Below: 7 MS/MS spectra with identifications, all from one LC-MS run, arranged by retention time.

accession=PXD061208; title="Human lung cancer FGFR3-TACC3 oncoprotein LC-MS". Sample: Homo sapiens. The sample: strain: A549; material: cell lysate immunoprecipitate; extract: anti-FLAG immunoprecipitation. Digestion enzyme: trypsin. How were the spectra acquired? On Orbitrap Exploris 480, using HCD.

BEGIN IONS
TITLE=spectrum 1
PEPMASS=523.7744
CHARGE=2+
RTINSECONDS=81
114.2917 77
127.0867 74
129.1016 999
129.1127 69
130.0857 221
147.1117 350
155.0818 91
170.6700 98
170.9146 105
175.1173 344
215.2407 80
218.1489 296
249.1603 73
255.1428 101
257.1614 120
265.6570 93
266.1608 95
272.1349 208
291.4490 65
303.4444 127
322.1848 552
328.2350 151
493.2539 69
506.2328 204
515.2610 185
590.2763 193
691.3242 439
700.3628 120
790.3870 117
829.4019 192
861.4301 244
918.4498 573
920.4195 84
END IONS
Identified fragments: y1+ +K = 147.1117; y2+ +A = 218.1489; y6+ = 590.2763; y7+ +T = 691.3242; y8+ +V = 790.3870; y9+ +A = 861.4301; y10+ +G = 918.4498; b3+ +KGA = 257.1614; b8+ = 700.3628; b9+ +E = 829.4019; y1-H2O+ = 129.1016; y1-NH3+ = 130.0857; precursor-NH3++ = 515.2610
Rank 1: KGAVTGGEEAK
Confidence: 99%

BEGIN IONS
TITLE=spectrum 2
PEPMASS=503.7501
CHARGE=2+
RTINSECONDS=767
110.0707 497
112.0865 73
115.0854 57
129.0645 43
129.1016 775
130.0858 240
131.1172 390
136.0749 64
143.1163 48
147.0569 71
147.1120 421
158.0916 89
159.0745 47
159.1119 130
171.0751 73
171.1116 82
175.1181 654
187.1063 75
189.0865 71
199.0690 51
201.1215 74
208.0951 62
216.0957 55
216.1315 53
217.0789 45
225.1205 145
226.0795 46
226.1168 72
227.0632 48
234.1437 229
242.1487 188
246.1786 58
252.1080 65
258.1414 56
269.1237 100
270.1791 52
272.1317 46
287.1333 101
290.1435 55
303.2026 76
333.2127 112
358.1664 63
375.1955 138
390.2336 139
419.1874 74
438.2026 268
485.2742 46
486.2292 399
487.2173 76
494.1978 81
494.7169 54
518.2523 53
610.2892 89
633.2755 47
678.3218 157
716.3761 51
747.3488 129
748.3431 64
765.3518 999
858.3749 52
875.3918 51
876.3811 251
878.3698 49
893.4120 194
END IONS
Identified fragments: y1+ +K = 147.1120; y2+ +V = 246.1786; y3+ +G = 303.2026; y4+ +S = 390.2336; y6+ +C[+71.0371]N = 678.3218; y7+ +S = 765.3518; y8+ +Q = 893.4120; b2+ +IQ = 242.1487; y1-H2O+ = 129.1016; y1-NH3+ = 130.0858; y4-NH3++ = 187.1063; y7-H2O+ = 747.3488; y8-NH3+ = 876.3811; y8-H2O++ = 438.2026; b2-NH3+ = 225.1205
Rank 1: IQSC[+71.0371]NSGVK
Confidence: 90%

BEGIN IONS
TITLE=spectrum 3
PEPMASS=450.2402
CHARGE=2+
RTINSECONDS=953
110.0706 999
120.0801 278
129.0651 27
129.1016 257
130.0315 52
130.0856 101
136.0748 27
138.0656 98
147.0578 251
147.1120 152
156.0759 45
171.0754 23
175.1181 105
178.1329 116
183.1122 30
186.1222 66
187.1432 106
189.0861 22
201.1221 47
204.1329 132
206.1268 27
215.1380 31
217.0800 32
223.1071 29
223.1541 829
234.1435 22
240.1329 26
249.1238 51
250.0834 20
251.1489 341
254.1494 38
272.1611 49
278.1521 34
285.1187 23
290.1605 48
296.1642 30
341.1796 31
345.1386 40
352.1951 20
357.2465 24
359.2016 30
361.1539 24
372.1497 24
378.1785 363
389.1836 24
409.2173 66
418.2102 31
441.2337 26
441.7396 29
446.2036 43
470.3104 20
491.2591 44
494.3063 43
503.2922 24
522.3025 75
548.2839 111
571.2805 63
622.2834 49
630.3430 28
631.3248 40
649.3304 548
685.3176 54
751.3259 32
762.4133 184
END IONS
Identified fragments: y1+ +K = 147.1120; y2+ +G = 204.1329; y3+ +C[+71.0371] = 378.1785; y4+ +L = 491.2591; y5+ +G = 548.2839; y6+ +T = 649.3304; y7+ +I = 762.4133; b2+ +HI = 251.1489; b3+ +T = 352.1951; b4+ +G = 409.2173; b5+ +L = 522.3025; y1-H2O+ = 129.1016; y1-NH3+ = 130.0856; y2-H2O+ = 186.1222; y3-NH3+ = 361.1539; y6-H2O+ = 631.3248; a2+ = 223.1541; a5+ = 494.3063; precursor-H2O++ = 441.2337; int(IT-CO) = 187.1432; int(IT) = 215.1380; int(ITG-H2O) = 254.1494; int(ITG) = 272.1611; int(TGLC[+71.0371]) = 446.2036; immonium H = 110.0706; precursor-H2O++ isotope = 441.7396
Rank 1: HITGLC[+71.0371]GK
Confidence: 90%

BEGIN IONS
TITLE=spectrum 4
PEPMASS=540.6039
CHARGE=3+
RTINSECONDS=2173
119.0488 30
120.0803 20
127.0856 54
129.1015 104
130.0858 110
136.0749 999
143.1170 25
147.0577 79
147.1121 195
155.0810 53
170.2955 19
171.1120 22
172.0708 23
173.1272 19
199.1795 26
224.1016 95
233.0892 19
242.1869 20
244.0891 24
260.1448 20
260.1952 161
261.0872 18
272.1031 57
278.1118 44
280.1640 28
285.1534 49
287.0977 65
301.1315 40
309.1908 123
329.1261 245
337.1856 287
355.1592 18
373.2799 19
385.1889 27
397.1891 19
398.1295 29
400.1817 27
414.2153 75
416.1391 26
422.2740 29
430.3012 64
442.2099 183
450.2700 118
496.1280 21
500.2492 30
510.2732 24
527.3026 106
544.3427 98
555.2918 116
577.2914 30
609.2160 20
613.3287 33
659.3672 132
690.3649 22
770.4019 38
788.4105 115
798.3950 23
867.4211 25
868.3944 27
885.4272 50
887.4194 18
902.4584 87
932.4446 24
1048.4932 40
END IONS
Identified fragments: y1+ +K = 147.1121; y2+ +I = 260.1952; y3+ +I = 373.2799; y4+ +G = 430.3012; y5+ +N = 544.3427; y6+ +D = 659.3672; y7+ +E = 788.4105; y8+ +N = 902.4584; b2+ +GP = 155.0810; b3+ +C[+71.0371] = 329.1261; b4+ +I = 442.2099; b5+ +I = 555.2918; y1-H2O+ = 129.1015; y1-NH3+ = 130.0858; y2-H2O+ = 242.1869; y7-H2O+ = 770.4019; y8-NH3+ = 885.4272; y9-NH3+ = 1048.4932; a2+ = 127.0856; a3+ = 301.1315; a4+ = 414.2153; int(GI-CO) = 143.1170; int(GI) = 171.1120; int(NG) = 172.0708; int(NE) = 244.0891; int(PC[+71.0371]) = 272.1031; int(YN) = 278.1118; int(NGI) = 285.1534; int(DNG) = 287.0977; int(PC[+71.0371]I) = 385.1889; int(DNGI) = 400.1817; int(EDNG) = 416.1391; immonium Y = 136.0749
Rank 1: GPC[+71.0371]IIYNEDNGIIK
Confidence: 90%

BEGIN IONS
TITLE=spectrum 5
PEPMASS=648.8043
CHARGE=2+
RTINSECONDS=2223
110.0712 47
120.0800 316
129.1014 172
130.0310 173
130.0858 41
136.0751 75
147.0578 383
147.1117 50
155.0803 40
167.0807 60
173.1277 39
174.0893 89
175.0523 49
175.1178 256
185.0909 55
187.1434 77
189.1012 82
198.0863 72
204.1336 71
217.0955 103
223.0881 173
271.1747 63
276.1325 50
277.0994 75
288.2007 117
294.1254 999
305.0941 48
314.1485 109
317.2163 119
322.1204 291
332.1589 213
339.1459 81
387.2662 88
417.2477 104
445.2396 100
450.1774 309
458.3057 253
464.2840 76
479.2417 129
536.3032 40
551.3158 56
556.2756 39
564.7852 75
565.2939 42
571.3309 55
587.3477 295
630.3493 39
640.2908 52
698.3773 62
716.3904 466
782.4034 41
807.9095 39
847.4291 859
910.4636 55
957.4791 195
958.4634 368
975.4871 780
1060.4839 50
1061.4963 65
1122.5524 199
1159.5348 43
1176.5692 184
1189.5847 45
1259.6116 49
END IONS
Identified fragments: y1+ +R = 175.1178; y2+ +L = 288.2007; y3+ +V = 387.2662; y4+ +A = 458.3057; y5+ +E = 587.3477; y6+ +E = 716.3904; y7+ +M = 847.4291; y8+ +Q = 975.4871; y9+ +F = 1122.5524; b2+ +C[+71.0371]F = 322.1204; b3+ +Q = 450.1774; y2-NH3+ = 271.1747; y6-H2O+ = 698.3773; y8-H2O+ = 957.4791; y8-NH3+ = 958.4634; y8-H2O++ = 479.2417; a1+ = 147.0578; a2+ = 294.1254; precursor-NH3++ = 640.2908; int(FQ) = 276.1325; immonium F = 120.0800
Rank 1: C[+71.0371]FQMEEAVLR
Confidence: 90%

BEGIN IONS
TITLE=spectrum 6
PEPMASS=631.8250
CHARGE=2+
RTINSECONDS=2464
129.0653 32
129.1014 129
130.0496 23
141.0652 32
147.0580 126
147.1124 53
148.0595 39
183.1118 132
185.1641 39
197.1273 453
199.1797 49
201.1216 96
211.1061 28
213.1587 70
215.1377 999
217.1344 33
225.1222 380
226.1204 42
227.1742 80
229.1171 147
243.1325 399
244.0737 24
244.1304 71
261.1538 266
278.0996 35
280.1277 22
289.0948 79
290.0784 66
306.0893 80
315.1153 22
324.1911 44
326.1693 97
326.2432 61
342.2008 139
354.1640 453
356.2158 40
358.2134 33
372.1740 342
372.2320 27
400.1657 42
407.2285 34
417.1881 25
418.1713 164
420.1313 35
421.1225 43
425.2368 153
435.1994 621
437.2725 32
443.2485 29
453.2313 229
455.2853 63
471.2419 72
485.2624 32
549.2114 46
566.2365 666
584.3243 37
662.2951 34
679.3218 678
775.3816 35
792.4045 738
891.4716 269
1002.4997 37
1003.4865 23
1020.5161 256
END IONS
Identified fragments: y1+ +K = 147.1124; y2+ +N = 261.1538; y3+ +C[+71.0371] = 435.1994; y4+ +M = 566.2365; y5+ +L = 679.3218; y6+ +L = 792.4045; y7+ +V = 891.4716; y8+ +E = 1020.5161; b2+ +EL = 243.1325; b3+ +E = 372.1740; b4+ +V = 471.2419; b5+ +L = 584.3243; b8+ +LMC[+71.0371] = 1002.4997; y1-H2O+ = 129.1014; y2-NH3+ = 244.1304; y3-H2O+ = 417.1881; y3-NH3+ = 418.1713; y4-NH3+ = 549.2114; y5-NH3+ = 662.2951; y6-NH3+ = 775.3816; y8-NH3+ = 1003.4865; b2-H2O+ = 225.1222; b3-H2O+ = 354.1640; b4-H2O+ = 453.2313; a2+ = 215.1377; a4+ = 443.2485; int(VL-CO) = 185.1641; int(LL-CO) = 199.1797; int(EV-CO) = 201.1216; int(EV-H2O) = 211.1061; int(VL) = 213.1587; int(LL) = 227.1742; int(EV) = 229.1171; int(MC[+71.0371]-CO) = 278.0996; int(C[+71.0371]N) = 289.0948; int(MC[+71.0371]) = 306.0893; int(LEV-H2O) = 324.1911; int(VLL) = 326.2432; int(LEV) = 342.2008; int(LLM) = 358.2134; int(MC[+71.0371]N) = 420.1313; int(LEVL) = 455.2853
Rank 1: ELEVLLMC[+71.0371]NK
Confidence: 90%

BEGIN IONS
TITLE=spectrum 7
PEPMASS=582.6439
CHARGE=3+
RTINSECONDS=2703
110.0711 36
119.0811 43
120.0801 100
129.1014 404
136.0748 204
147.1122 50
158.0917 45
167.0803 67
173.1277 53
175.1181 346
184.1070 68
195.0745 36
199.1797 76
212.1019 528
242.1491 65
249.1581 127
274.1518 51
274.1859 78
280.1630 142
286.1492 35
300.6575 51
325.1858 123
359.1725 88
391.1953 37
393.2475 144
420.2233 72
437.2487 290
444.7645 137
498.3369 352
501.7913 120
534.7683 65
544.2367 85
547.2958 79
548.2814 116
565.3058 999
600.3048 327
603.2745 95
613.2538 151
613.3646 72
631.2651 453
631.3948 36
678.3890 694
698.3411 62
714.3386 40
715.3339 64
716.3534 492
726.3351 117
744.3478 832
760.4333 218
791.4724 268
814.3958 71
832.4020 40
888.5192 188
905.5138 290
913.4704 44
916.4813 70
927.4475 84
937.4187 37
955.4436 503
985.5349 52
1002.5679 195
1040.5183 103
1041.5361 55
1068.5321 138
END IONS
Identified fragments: y1+ +R = 175.1181; y2+ +V = 274.1859; y3+ +Y = 437.2487; y4+ +Q = 565.3058; y5+ +L = 678.3890; y6+ +L = 791.4724; y7+ +N = 905.5138; y8+ +P = 1002.5679; y8++ = 501.7913; b2+ +ER = 286.1492; b4+ +EE = 544.2367; b5+ +S = 631.2651; b6+ +L = 744.3478; b8+ +PN = 955.4436; b9+ +L = 1068.5321; b9++ = 534.7683; y1-NH3+ = 158.0917; y3-NH3+ = 420.2233; y4-H2O+ = 547.2958; y4-NH3+ = 548.2814; y8-NH3+ = 985.5349; b5-H2O+ = 613.2538; b6-H2O+ = 726.3351; a5+ = 603.2745; a6+ = 716.3534; a8+ = 927.4475; int(PN-CO) = 184.1070; int(PN) = 212.1019; int(LQ) = 242.1491; int(LPN) = 325.1858; int(QYV) = 391.1953; immonium Y = 136.0748
Rank 1: EREESLPNLLQYVR
Confidence: 99%
Probable second peptide in the scan: TQPNFMIVVDPNVDR (3+, m/z 582.29): y5+ = 600.3048; y6+ = 715.3339; y7+ = 814.3958; b7+ = 832.4020; y8+ = 913.4704